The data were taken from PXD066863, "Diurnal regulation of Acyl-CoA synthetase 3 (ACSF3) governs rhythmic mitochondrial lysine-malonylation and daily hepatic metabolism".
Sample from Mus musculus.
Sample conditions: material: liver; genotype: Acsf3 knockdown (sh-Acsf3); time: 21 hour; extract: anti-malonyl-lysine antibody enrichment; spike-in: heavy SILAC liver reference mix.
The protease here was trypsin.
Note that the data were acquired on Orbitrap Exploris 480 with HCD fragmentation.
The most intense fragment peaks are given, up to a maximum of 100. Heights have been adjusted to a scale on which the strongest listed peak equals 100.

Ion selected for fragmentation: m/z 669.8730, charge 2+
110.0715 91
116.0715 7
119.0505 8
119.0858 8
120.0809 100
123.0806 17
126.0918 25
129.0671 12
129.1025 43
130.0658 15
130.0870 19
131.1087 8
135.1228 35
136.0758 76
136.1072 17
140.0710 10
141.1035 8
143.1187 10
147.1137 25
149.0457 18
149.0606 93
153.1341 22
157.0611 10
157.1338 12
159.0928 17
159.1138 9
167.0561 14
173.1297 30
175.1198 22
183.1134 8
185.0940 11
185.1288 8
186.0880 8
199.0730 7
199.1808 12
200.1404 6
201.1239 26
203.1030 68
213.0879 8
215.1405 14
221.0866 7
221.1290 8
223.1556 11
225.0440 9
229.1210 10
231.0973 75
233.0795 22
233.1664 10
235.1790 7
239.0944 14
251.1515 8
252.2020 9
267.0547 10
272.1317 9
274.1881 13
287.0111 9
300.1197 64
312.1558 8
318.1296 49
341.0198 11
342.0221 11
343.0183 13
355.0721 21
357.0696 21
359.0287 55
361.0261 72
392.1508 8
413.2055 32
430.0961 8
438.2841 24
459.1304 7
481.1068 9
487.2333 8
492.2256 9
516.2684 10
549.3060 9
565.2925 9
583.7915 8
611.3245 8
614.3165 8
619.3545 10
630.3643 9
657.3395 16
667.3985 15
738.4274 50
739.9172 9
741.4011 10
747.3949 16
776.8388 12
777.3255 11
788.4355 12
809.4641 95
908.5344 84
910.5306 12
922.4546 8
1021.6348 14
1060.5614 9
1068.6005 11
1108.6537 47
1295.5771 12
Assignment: TESIVAATQWVK[Label:13C(6)] (0.99)
Observed mass: 1337.731 Da
Assigned peaks: 135.1228 y1-18, 136.1072 y1-17, 153.1341 y1, 159.0928 immonium W, 203.1030 a2, 213.0879 b2-18, 231.0973 b2, 235.1790 y2-17, 252.2020 y2, 300.1197 b3-18, 318.1296 b3, 413.2055 b4-18, 438.2841 y3, 487.2333 internal ATQW, 549.3060 y4-17, 619.3545 y11^2, 667.3985 y5, 738.4274 y6, 809.4641 y7, 908.5344 y8, 1021.6348 y9, 1108.6537 y10